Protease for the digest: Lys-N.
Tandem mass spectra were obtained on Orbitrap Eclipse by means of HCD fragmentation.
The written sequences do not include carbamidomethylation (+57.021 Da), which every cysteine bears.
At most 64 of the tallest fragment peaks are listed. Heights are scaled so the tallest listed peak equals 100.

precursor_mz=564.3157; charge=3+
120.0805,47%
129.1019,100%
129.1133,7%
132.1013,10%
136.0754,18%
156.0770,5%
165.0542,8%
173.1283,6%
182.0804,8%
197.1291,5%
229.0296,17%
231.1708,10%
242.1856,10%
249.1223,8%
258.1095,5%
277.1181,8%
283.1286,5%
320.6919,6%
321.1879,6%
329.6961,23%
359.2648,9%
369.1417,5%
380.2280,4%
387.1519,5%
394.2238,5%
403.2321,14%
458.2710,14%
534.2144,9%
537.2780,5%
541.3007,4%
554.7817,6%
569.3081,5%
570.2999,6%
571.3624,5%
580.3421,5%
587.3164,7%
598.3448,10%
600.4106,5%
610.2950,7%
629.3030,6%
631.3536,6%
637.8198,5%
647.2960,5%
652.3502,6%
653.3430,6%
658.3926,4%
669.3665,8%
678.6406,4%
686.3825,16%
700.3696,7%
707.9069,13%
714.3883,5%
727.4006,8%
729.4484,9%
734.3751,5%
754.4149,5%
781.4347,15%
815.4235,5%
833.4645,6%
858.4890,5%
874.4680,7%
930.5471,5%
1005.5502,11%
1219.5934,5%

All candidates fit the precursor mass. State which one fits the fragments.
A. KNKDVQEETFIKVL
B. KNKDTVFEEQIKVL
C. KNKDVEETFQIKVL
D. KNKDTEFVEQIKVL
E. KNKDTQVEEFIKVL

Result: B, KNKDTVFEEQIKVL. Matched b and y ions by option: 5 for A, 12 for B, 7 for C, 8 for D and 6 for E.

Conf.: firm
Assigned peaks: 120.0805 [immonium F] | 686.3825 [b6] | 1005.5502 [y8] | 231.1708 [y2] | 132.1013 [y1] | 359.2648 [y3] | 729.4484 [y6] | 669.3665 [b6-NH3] | 610.2950 [b10 2+] | 587.3164 [b5] | 833.4645 [b7] | 652.3502 [y11-NH3 2+] | 569.3081 [b5-H2O] | 1219.5934 [b10] | 858.4890 [y7] | 387.1519 [internal-EEQ] | 600.4106 [y5] | 369.1417 [internal-EEQ-H2O]